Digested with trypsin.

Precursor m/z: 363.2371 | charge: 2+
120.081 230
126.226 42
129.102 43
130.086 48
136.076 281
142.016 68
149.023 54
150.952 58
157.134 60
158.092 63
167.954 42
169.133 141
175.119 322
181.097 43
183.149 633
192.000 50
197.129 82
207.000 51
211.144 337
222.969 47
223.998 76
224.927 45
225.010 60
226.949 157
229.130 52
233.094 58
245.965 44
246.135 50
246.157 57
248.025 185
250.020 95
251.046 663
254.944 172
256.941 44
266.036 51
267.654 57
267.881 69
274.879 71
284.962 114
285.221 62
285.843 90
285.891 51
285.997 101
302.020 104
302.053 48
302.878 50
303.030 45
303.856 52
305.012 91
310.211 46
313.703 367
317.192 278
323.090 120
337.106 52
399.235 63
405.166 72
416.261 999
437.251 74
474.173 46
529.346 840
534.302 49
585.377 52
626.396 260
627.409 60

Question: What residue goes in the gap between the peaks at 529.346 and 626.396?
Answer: Gap 97.050: proline (P), residue mass 97.053.

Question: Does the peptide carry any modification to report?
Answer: No, nothing to report.

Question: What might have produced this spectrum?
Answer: {"VPLVAAR": "99%"}

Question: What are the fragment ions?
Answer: y1-NH3 (158.092), a2 (169.133), y1 (175.119), int PL-CO (183.149), b2 (197.129), int PL (211.144), y2-NH3 (229.130), y2 (246.157), b3 (310.211), y6++ (313.703), y3 (317.192), y4-NH3 (399.235), y4 (416.261), y5 (529.346), y6 (626.396)

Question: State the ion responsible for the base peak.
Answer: mz=416.261; ion=y4; description=the last 4 residues (VAAR), charge 1+

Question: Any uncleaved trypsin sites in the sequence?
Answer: No missed cleavages.

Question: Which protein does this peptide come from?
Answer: NYN domain-containing protein (PTSG_04288, F2U751, Salpingoeca rosetta), residues 160 to 166; it is shared, with other genes numbering 1.

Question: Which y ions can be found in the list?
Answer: y1, y2, y3, y4, y5 and y6.